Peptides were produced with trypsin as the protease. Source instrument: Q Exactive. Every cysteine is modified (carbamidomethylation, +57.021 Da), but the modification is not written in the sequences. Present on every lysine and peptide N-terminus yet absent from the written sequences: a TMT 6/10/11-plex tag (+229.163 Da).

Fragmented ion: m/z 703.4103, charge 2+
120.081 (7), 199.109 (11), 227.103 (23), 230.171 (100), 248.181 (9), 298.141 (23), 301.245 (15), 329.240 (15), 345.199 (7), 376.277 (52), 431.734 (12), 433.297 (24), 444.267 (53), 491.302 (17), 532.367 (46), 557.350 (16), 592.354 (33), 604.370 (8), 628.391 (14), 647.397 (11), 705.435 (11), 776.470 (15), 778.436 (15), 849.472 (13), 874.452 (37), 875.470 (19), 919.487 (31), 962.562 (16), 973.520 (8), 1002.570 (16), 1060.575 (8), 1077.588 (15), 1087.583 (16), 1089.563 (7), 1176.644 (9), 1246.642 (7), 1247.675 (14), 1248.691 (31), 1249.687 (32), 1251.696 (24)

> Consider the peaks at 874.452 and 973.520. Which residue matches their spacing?
The gap amounts to 99.068; the matching residue is valine (V) at residue mass 99.068.

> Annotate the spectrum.
376.277 y1 +K
433.297 y2 +G
532.367 y3 +V
647.397 y4 +D
778.436 y5 +M
849.472 y6 +A
962.562 y7 +L
1077.588 y8 +N(deam)
329.240 b1 +V
444.267 b2 +N(deam)
557.350 b3 +L
628.391 b4 +A
874.452 b6 +MD
973.520 b7 +V
1060.575 y8-NH3
301.245 a1
230.171 intact tag

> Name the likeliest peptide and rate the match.
* VN(deam)LAMDVGK | 0.99

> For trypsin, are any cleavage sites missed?
There are none.

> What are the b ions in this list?
b1, b2, b3, b4, b6 and b7.

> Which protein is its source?
Pyruvate kinase PKM (Pkm, P52480), residues 490 to 498.

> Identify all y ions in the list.
y1, y2, y3, y4, y5, y6, y7 and y8.